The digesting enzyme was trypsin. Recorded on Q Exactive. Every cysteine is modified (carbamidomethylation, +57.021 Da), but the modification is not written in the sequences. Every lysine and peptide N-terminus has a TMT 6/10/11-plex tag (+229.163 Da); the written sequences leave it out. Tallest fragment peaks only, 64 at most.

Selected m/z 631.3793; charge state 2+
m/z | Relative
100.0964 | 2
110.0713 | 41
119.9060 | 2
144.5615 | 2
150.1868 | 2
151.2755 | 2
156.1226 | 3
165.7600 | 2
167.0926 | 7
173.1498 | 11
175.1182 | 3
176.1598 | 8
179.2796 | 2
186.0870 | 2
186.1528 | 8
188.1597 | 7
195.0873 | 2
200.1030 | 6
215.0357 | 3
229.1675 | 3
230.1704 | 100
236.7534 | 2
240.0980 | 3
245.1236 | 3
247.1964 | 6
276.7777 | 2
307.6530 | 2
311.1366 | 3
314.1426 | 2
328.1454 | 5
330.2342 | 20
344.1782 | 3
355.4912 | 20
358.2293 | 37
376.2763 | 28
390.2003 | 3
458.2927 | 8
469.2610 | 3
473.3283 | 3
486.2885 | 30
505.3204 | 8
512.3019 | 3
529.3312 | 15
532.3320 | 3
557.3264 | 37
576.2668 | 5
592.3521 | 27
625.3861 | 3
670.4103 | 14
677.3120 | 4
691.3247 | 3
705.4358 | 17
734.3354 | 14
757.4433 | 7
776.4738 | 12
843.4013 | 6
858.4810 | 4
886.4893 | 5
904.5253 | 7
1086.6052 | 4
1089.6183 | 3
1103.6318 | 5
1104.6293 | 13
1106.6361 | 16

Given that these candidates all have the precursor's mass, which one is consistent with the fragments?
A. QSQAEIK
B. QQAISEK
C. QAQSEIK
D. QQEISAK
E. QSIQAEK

B, namely QQAISEK. Count of matched b and y ions: 4 for A, 12 for B, 6 for C, 6 for D and 6 for E.

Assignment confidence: very strong, 99%
Peaks accounted for: y1 (376.2763), y2 (505.3204), y3 (592.3521), y4 (705.4358), y5 (776.4738), y6 (904.5253), b1 (358.2293), b2 (486.2885), b3 (557.3264), b4 (670.4103), b5 (757.4433), b6 (886.4893), b2-NH3 (469.2610), a1 (330.2342), a2 (458.2927), a3 (529.3312), internal QA (200.1030), tag ion (230.1704)